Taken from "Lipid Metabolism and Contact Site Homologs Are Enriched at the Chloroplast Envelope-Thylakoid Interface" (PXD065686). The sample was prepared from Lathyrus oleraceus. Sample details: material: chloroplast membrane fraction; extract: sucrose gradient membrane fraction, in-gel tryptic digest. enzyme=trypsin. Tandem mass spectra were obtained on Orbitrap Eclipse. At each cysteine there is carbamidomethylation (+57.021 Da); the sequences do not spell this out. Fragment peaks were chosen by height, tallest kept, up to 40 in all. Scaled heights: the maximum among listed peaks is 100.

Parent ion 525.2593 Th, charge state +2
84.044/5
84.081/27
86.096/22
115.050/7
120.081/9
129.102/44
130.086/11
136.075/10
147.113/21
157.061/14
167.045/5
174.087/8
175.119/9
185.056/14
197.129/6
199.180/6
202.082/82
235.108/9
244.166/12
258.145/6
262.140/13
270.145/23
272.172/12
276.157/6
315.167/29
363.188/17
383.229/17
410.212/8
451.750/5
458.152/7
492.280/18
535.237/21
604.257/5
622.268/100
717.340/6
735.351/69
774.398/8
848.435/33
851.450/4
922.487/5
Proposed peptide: SNLLSGDSEK
P(correct): 0.99
Runners-up: none found
Mods: none | Chemical formula: C42H72N12O19 | Calculated monoisotopic mass: 1048.5037 Da | Matched intensity: 72% | Bond coverage: 7 of 9 | Source protein: PRC-barrel-like protein (KIW84_033905, A0A9D4XYW6) | Location: 202-211 | Measured neutral mass: 1048.504 Da | Residues whose order the peaks leave open: S1-N2, G6-D7
Identified fragments: y6 (622.268), b2 (202.082), y7 (735.351), y1-H2O (129.102), y8 (848.435), b3 (315.167), imm K-NH3 (84.081), imm L/I (86.096), y5 (535.237), y1 (147.113), y3 (363.188), b2-NH3 (185.056), y1-NH3 (130.086), a2 (174.087), y2-H2O (258.145), y7-H2O (717.340), y2 (276.157), y6-H2O (604.257), imm E-H2O (84.044)